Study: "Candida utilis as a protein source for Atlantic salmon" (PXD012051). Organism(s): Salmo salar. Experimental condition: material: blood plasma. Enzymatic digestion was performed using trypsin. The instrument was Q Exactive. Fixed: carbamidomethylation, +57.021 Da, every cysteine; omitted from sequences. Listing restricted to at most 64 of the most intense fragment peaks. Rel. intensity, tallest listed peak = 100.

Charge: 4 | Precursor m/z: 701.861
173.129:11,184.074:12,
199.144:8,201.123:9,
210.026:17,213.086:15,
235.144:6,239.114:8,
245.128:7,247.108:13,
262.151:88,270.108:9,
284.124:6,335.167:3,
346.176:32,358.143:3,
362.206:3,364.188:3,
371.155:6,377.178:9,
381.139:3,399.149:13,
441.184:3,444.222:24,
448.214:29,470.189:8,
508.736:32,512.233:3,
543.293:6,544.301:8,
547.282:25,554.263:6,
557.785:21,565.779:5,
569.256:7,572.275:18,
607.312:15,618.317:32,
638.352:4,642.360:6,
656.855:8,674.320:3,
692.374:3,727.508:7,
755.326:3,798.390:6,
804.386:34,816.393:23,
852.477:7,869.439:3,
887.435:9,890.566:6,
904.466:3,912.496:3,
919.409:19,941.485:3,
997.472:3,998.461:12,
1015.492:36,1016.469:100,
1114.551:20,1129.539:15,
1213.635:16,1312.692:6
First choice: MPELTPFAQVVVYTVLPDGEAVADSR (0.95)
Theoretical neutral mass: 2803.4102 Da
Matched intensity: 79%
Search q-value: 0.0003
Taxon: Salmo salar
Annotation: {"173.129": "int TV-CO", "199.144": "int VV", "201.123": "int TV", "213.086": "int PD", "245.128": "y2-NH3", "262.151": "y2", "270.108": "int PDG", "346.176": "int TPF", "358.143": "b3", "362.206": "int VVY", "364.188": "int VYT", "377.178": "y3", "399.149": "int PDGE", "444.222": "int PFAQ", "448.214": "y4", "470.189": "int PDGEA", "508.736": "y10++", "543.293": "int PFAQV", "547.282": "y5", "554.263": "b5-H2O", "569.256": "int PDGEAV", "572.275": "b5", "618.317": "y6", "642.360": "int PFAQVV", "798.390": "b7-H2O", "804.386": "y8", "816.393": "b7", "887.435": "b8", "919.409": "y9", "997.472": "b9-H2O", "998.461": "b9-NH3", "1015.492": "b9", "1016.469": "y10", "1114.551": "b10", "1129.539": "y11", "1213.635": "b11", "1312.692": "b12"}